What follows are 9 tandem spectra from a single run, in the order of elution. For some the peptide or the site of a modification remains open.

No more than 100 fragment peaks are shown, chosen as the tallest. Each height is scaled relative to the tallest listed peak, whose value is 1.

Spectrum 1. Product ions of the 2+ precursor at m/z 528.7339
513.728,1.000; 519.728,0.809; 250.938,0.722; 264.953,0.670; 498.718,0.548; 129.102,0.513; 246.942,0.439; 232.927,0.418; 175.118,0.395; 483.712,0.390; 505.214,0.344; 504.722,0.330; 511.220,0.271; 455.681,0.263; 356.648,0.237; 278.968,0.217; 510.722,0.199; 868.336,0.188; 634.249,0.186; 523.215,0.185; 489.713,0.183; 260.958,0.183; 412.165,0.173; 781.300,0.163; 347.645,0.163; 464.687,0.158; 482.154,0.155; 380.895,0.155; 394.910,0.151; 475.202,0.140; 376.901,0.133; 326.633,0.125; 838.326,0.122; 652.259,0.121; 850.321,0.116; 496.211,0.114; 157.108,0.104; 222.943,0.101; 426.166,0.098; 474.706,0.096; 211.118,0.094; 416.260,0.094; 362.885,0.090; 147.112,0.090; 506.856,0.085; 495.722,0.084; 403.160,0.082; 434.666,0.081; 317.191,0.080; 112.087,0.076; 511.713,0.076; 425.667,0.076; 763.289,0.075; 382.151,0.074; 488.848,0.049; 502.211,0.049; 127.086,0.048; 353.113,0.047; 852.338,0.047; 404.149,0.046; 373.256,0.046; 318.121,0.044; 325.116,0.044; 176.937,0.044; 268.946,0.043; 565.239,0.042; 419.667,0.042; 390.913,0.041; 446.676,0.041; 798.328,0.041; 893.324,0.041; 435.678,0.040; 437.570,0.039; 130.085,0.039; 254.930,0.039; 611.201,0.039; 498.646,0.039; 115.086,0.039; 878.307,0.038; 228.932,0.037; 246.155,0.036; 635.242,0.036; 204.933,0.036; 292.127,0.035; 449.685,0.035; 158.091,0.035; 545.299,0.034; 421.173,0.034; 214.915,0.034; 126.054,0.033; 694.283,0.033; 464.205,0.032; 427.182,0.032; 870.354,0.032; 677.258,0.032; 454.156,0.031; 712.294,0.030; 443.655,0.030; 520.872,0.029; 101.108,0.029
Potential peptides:
* KSEEEVAAR, carrying a calcium ion in place of two protons (+37.947 Da) at an undetermined site, probable
Precursor neutral mass: 1055.453 Da
What each peak is: 175.12 -> y1 | 246.16 -> y2 | 317.19 -> y3 | 416.26 -> y4 | 545.30 -> y5 | 712.29 -> y6 | 356.65 -> y6^2 | 421.17 -> y7^2 | 464.69 -> y8^2 | 157.11 -> y1-H2O | 158.09 -> y1-NH3 | 694.28 -> y6-H2O | 347.65 -> y6-H2O^2 | 412.17 -> y7-H2O^2 | 455.68 -> y8-H2O^2 | 101.11 -> a1 | 519.73 -> precursor-H2O^2 | 112.09 -> immonium R-NH3

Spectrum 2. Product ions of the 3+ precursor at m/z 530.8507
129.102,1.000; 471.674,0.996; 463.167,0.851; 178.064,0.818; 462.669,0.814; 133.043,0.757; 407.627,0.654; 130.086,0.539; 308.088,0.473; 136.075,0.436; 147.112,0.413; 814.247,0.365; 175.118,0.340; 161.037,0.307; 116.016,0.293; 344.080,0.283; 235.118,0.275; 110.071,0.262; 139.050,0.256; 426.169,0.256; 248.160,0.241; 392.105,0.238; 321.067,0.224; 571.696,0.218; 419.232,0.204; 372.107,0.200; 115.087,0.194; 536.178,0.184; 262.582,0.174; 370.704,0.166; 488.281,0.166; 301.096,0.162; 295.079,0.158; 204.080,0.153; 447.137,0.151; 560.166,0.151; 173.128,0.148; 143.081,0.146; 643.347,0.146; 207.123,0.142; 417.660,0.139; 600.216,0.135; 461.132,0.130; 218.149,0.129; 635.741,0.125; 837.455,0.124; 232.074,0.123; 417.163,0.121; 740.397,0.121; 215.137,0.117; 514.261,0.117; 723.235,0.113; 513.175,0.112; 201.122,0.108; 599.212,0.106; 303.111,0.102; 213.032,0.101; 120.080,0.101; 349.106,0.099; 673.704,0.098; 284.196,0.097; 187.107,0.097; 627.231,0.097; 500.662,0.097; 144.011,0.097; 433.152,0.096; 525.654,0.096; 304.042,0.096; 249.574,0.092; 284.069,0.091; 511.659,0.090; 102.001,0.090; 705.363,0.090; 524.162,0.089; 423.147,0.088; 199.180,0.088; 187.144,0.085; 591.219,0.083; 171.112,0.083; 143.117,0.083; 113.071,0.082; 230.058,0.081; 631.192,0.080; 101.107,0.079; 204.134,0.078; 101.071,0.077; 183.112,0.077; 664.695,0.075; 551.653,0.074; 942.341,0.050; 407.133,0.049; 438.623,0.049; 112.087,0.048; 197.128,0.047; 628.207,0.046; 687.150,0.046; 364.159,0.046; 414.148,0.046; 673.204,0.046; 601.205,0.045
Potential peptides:
* C[Carbamidomethyl]C[Carbamidomethyl]AAADPHEC[Carbamidomethyl]YAK with a calcium ion in place of two protons (+37.947 Da) (unlocalised), probable
Precursor neutral mass: 1589.530 Da
What each peak is: 147.11 -> y1 | 218.15 -> y2 | 423.15 -> y6^2 | 942.34 -> y7 | 471.67 -> y7^2 | 635.74 -> y11^2 | 321.07 -> b2 | 392.11 -> b3 | 525.65 -> b9^2 | 129.10 -> y1-H2O | 130.09 -> y1-NH3 | 201.12 -> y2-NH3 | 462.67 -> y7-H2O^2 | 591.22 -> y10-H2O^2 | 627.23 -> y11-NH3^2 | 631.19 -> b6-H2O | 433.15 -> b8-H2O^2 | 133.04 -> a1 | 303.11 -> internal C[Carbamidomethyl]AA | 101.11 -> immonium K | 110.07 -> immonium H | 136.08 -> immonium Y | 463.17 -> y7-H2O^2 iso1

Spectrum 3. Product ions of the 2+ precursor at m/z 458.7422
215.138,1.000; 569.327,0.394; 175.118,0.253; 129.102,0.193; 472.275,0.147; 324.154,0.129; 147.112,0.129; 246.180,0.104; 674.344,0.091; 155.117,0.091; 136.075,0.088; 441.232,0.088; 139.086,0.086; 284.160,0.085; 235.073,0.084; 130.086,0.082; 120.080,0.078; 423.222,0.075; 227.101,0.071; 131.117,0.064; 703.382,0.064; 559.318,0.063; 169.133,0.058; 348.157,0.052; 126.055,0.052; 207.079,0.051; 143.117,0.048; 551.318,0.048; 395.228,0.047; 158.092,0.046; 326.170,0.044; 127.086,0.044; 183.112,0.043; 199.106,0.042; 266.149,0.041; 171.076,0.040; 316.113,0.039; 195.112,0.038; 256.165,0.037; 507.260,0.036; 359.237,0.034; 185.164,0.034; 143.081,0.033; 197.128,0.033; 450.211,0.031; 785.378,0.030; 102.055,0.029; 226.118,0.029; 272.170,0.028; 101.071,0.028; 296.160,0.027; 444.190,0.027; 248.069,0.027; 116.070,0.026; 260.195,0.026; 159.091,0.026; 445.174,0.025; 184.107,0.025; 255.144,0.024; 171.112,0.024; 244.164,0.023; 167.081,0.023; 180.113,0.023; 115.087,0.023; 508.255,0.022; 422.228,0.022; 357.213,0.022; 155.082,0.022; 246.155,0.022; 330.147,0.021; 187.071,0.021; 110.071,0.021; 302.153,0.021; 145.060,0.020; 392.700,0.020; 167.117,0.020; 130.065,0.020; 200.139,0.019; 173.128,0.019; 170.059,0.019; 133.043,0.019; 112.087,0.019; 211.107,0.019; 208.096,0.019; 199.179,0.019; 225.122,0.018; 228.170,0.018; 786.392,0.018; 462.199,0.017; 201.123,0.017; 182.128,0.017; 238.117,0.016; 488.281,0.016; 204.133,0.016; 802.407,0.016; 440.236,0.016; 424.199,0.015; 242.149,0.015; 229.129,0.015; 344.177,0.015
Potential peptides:
* M[Oxidation]SIPPEVK, confident
Modifications: oxidation on M1
Precursor neutral mass: 915.470 Da
Order not fixed by the main ion series: M1-S2, P5-E6
What each peak is: 147.11 -> y1 | 246.18 -> y2 | 472.28 -> y4 | 569.33 -> y5 | 235.07 -> b2 | 348.16 -> b3 | 129.10 -> y1-H2O | 130.09 -> y1-NH3 | 228.17 -> y2-H2O | 357.21 -> y3-H2O | 551.32 -> y5-H2O | 171.08 -> b2-CH4SO | 284.16 -> b3-CH4SO | 330.15 -> b3-H2O | 207.08 -> a2 | 324.15 -> internal PPE | 326.17 -> internal PEV | 395.23 -> internal SIPP | 423.22 -> internal PPEV | 102.06 -> immonium E

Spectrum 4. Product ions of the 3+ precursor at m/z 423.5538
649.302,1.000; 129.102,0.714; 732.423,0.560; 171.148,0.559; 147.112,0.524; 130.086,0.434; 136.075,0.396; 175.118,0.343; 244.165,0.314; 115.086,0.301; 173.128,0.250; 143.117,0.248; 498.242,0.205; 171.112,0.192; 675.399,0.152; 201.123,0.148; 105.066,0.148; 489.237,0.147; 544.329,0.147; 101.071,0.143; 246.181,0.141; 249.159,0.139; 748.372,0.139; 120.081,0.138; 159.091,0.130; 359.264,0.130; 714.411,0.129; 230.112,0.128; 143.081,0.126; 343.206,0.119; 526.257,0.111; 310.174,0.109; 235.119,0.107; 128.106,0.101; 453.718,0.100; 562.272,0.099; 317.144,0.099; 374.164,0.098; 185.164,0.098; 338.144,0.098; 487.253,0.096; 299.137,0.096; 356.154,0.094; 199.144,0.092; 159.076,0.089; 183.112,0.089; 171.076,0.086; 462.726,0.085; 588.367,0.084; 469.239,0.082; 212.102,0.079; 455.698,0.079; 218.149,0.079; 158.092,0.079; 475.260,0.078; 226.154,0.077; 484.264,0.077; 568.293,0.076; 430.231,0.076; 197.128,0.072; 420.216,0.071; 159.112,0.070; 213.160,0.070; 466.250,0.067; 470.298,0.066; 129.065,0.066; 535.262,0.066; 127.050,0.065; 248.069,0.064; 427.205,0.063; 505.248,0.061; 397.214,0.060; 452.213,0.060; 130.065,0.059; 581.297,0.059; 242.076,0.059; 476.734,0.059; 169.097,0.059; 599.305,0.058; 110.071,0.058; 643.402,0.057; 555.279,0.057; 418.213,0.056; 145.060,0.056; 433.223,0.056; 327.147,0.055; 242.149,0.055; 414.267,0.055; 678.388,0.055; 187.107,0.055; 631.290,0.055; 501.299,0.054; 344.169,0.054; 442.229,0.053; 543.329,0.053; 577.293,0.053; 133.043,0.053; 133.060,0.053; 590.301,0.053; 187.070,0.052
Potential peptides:
* AADKLGSTQIVK, carrying a calcium ion in place of two protons (+37.947 Da) at an undetermined site, probable
Precursor neutral mass: 1267.640 Da
What each peak is: 147.11 -> y1 | 246.18 -> y2 | 359.26 -> y3 | 244.17 -> y4^2 | 588.37 -> y5 | 675.40 -> y6 | 732.42 -> y7 | 599.31 -> y11^2 | 143.08 -> b2 | 455.70 -> b9^2 | 129.10 -> y1-H2O | 130.09 -> y1-NH3 | 470.30 -> y4-NH3 | 714.41 -> y7-H2O | 555.28 -> y10-NH3^2 | 590.30 -> y11-H2O^2 | 115.09 -> a2 | 317.14 -> internal STQ | 374.16 -> internal GSTQ | 430.23 -> internal STQI | 101.07 -> immonium Q

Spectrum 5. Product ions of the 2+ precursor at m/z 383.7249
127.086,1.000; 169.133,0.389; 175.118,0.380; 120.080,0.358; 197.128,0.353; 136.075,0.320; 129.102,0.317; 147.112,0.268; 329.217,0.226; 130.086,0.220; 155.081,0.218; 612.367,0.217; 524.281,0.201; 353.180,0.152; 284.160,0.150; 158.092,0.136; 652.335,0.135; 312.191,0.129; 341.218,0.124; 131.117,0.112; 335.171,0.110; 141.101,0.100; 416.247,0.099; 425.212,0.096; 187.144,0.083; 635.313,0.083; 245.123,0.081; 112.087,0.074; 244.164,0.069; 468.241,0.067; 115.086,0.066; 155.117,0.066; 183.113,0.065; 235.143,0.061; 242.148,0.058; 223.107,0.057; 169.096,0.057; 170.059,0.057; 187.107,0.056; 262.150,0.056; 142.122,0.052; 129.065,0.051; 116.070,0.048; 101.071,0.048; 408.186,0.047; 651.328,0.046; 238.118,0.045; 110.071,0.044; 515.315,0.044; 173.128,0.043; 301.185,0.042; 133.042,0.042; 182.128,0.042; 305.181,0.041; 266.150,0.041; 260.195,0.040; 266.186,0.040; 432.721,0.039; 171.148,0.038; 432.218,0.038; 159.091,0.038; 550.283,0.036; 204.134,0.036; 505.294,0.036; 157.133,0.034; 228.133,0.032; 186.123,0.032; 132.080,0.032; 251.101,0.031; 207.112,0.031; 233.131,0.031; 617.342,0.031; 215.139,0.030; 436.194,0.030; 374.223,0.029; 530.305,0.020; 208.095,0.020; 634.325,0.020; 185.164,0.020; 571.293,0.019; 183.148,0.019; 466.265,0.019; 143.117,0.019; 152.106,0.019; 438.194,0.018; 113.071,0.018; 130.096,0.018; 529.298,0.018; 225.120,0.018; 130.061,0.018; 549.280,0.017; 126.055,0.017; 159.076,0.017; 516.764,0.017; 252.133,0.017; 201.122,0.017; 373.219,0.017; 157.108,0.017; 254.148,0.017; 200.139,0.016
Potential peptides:
* GPPTGPIK, probable
Modifications: none
Precursor neutral mass: 765.435 Da
Order not fixed by the main ion series: G1-P2, G5-P6
What each peak is: 147.11 -> y1 | 260.20 -> y2 | 515.32 -> y5 | 612.37 -> y6 | 155.08 -> b2 | 252.13 -> b3 | 353.18 -> b4 | 129.10 -> y1-H2O | 130.09 -> y1-NH3 | 335.17 -> b4-H2O | 127.09 -> a2 | 466.27 -> internal PTGPI

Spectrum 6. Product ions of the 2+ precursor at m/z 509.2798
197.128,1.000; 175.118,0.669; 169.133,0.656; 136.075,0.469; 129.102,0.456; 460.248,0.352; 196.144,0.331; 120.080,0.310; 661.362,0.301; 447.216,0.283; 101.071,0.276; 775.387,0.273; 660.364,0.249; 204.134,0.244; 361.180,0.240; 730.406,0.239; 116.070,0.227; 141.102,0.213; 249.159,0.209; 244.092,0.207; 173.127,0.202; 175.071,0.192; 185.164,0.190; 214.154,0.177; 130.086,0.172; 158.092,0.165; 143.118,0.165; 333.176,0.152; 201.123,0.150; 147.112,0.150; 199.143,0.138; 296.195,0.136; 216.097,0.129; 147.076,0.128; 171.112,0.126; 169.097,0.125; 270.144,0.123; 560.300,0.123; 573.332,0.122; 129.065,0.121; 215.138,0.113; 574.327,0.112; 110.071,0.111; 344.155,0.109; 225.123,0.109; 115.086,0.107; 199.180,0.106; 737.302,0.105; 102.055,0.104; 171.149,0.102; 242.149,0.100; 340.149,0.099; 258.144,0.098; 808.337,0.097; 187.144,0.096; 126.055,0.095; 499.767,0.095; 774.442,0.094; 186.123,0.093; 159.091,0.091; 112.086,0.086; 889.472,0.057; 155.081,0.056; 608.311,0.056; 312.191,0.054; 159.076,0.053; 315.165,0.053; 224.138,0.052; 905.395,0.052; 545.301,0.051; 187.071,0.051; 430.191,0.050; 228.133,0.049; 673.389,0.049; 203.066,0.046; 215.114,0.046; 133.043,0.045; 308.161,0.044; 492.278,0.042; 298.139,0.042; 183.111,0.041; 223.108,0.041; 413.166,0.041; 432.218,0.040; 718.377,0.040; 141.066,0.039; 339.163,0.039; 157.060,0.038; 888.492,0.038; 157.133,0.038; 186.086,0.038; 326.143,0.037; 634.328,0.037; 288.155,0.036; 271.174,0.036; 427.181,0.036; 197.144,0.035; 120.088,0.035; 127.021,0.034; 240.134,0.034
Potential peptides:
* SSIGLINE[Carbamidomethyl]K, possible
Precursor neutral mass: 1016.545 Da
What each peak is: 147.11 -> y1 | 333.18 -> y2 | 447.22 -> y3 | 560.30 -> y4 | 673.39 -> y5 | 730.41 -> y6 | 175.07 -> b2 | 288.16 -> b3 | 129.10 -> y1-H2O | 130.09 -> y1-NH3 | 315.17 -> y2-H2O | 430.19 -> y3-NH3 | 157.06 -> b2-H2O | 270.14 -> b3-H2O | 147.08 -> a2

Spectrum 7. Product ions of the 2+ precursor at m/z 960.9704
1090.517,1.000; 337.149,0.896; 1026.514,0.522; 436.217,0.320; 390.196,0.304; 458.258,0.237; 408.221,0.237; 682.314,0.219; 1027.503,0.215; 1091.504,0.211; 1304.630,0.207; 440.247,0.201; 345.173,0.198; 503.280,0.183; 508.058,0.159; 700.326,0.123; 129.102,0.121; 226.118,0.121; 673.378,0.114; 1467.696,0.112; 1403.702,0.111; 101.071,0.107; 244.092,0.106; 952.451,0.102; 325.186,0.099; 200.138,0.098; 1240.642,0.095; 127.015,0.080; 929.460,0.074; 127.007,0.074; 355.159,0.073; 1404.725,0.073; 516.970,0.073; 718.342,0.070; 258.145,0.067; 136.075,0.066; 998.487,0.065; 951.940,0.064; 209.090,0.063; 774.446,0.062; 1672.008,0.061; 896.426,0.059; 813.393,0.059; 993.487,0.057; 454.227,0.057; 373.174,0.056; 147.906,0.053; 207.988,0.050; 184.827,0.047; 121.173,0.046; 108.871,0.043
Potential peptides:
* EPQVYTLPPSREEM[Oxidation]TK, unlikely
Precursor neutral mass: 1919.926 Da
What each peak is: 896.43 -> y7 | 1090.52 -> y9 | 1304.63 -> y11 | 1467.70 -> y12 | 355.16 -> b3 | 454.23 -> b4 | 718.34 -> b6 | 129.10 -> y1-H2O | 929.46 -> y8-CH4SO | 1026.51 -> y9-CH4SO | 1240.64 -> y11-CH4SO | 1403.70 -> y12-CH4SO | 209.09 -> b2-H2O | 337.15 -> b3-H2O | 436.22 -> b4-H2O | 700.33 -> b6-H2O | 952.45 -> precursor-NH3^2 | 325.19 -> internal PQV | 101.07 -> immonium Q | 136.08 -> immonium Y

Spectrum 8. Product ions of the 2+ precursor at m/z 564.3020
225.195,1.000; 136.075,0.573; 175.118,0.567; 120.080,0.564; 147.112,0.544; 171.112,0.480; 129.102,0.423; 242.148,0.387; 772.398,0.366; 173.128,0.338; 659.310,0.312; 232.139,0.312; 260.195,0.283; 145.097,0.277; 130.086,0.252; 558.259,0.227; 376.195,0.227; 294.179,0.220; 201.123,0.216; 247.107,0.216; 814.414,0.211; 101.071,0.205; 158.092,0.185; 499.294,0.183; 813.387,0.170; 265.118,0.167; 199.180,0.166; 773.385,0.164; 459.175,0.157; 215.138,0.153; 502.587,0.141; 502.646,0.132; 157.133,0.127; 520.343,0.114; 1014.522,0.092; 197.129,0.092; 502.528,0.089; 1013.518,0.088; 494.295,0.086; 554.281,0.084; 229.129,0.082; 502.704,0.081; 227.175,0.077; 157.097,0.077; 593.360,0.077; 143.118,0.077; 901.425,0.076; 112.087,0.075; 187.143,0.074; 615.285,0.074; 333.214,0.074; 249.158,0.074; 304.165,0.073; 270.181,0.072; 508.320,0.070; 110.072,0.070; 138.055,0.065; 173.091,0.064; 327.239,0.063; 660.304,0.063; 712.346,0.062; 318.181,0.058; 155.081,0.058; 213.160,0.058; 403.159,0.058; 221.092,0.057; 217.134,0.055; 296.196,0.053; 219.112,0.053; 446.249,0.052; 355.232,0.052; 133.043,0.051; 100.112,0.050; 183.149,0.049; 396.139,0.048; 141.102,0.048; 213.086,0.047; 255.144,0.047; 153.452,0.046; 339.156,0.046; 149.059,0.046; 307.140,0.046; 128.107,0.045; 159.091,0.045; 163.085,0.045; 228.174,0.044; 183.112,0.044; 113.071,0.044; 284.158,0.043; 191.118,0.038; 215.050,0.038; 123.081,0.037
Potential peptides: unassigned
Precursor neutral mass: 1126.589 Da

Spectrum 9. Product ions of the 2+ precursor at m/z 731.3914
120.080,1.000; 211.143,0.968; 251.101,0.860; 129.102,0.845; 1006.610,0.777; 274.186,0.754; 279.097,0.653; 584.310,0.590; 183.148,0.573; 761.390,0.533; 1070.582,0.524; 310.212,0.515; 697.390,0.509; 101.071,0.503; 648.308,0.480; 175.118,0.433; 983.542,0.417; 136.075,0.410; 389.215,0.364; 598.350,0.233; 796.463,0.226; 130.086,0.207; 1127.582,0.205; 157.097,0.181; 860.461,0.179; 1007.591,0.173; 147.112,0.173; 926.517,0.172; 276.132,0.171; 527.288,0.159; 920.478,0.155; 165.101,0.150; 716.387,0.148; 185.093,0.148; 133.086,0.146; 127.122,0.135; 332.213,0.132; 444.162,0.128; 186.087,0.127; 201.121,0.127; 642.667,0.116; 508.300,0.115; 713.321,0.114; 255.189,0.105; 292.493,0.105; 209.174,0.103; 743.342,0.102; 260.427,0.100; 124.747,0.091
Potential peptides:
* DYLPLVLGPTAM[Oxidation]R, likely
* DYLPLVLGP[Oxidation]TAMR, unlikely
Precursor neutral mass: 1460.768 Da
What each peak is under the best match: 175.12 -> y1 | 648.31 -> y6 | 761.39 -> y7 | 860.46 -> y8 | 279.10 -> b2 | 697.39 -> y7-CH4SO | 527.29 -> y10-NH3^2 | 584.31 -> b5-H2O | 796.46 -> b7-H2O | 251.10 -> a2 | 310.21 -> internal PLV | 136.08 -> immonium Y

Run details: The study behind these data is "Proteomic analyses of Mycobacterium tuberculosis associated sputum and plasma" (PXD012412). Organisms in this study: Mycobacterium tuberculosis and Homo sapiens. Proteins digested by filter-aided sample preparation (FASP) with trypsin; shotgun LC-MS/MS on an Ultimate 3000 nano-LC coupled to a Q Exactive mass spectrometer, data-dependent acquisition. Sample conditions: extract: FASP tryptic digest. Proteolysis was carried out with trypsin. Which instrument and fragmentation? Q Exactive and HCD.